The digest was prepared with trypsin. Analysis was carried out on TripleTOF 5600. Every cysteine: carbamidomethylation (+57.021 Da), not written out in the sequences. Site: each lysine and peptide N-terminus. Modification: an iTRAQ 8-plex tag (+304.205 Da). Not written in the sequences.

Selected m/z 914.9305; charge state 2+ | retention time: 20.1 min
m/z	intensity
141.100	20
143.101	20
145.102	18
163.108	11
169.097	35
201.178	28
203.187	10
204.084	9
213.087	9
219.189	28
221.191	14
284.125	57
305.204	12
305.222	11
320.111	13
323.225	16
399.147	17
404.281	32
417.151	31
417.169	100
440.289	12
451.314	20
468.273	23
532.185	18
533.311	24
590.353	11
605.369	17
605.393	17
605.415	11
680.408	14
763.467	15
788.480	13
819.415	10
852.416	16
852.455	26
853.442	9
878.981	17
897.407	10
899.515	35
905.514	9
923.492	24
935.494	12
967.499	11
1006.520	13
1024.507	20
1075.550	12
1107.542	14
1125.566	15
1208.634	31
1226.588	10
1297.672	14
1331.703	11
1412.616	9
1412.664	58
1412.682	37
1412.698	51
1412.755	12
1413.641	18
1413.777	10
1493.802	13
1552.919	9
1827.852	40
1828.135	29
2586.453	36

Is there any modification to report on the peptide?
No reportable modification.

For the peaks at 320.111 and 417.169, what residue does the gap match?
Gap 97.058: proline (P), residue mass 97.053.

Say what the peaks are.
y3: 320.111
y4: 417.169
y5: 532.185
b1: 404.281
b5: 852.455
b6: 923.492
b7: 1024.507
b8: 1125.566
b10: 1297.672
b11: 1412.682
y4-H2O: 399.147
b7-H2O: 1006.520
b8-H2O: 1107.542
ADP internal: 284.125

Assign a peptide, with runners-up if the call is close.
{"VEFGDATTTADPADD": "99%"}

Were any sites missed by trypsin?
There are none.

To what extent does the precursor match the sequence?
The error is +8.0 ppm, given a calculated m/z of 914.9231.

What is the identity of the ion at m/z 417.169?
m/z 417.169 = y4; the last 4 residues (PADD), charge 1+.

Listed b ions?
b1, b5, b6, b7, b8, b10 and b11.